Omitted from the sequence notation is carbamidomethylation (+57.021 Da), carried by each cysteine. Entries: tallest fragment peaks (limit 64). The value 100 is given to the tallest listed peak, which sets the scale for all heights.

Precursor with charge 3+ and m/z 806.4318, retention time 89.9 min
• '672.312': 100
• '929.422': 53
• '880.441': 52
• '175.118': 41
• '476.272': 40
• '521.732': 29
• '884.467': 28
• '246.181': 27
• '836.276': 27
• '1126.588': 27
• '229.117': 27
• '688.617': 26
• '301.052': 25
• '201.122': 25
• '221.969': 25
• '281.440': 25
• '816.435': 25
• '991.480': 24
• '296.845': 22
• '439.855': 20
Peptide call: LDEVKDALLEIGIQGM(ox)TVTEVK - 90%
Modifications: oxidation on M16
Molecular formula: C105H181N25O37S
Calculated mass: 2416.2771 Da
Error: -1.5 ppm
Intensity explained: 38%
Backbone bonds with an ion: 6 of 21
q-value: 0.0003
Observed mass: 2416.274 Da
Order not shown by the fragments: L1-D2, E3-L8, L9-E10, I11-Q14, G15-V18, T19-E20, V21-K22
Annotation:
a2: 201.12
b2: 229.12
y2: 246.18
y4: 476.27
y8: 880.44
b8: 884.47
y9-NH3: 991.48
b10: 1126.59

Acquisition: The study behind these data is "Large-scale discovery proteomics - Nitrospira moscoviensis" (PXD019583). Sample species: Nitrospira moscoviensis. Experimental condition: run type: fraction series; strain: M-1; genome: NZ_CP011801.1; material: cells; medium: NOB mineral salts medium with nitrite; setting: membrane bioreactor, steady state; extract: soluble protein fraction, high pH reversed-phase fractionated; fraction: high pH fraction 7. Proteolysis was carried out with trypsin. Spectra from Q Exactive.